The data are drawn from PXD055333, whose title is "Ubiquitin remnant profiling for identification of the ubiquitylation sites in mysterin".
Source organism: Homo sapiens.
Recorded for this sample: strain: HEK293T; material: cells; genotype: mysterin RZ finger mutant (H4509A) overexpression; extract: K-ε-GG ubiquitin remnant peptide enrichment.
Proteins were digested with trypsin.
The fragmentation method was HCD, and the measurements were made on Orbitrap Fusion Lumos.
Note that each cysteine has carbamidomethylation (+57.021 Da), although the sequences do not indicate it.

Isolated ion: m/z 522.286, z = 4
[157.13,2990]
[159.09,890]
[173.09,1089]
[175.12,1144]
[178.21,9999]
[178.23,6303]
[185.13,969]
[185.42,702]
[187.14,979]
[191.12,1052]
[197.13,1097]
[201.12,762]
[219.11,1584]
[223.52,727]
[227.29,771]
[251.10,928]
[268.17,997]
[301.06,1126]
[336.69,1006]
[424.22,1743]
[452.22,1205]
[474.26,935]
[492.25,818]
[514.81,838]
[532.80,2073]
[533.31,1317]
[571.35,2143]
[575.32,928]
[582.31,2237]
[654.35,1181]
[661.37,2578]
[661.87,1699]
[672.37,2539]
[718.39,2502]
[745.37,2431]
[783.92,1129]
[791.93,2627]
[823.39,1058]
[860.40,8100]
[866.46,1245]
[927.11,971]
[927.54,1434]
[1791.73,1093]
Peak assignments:
ion	m/z
y1	175.12
y5	571.35
y7	927.54
y8(2+)	532.80
y11(2+)	661.37
y12(2+)	718.39
y13(2+)	791.93
y17(3+)	672.37
b2	173.09
b3-18	268.17
Proposed sequence: ATLAFFNSAVHNK(+114.04)PSLVR
Confidence: high
Chemical formula: C94H148N28O26 | Monoisotopic mass: 2085.1120 Da | Intensity explained: 24% | Species: Homo sapiens | Residues the ladder does not order: L3-F5, S8-V10, N12-K13, P14-V17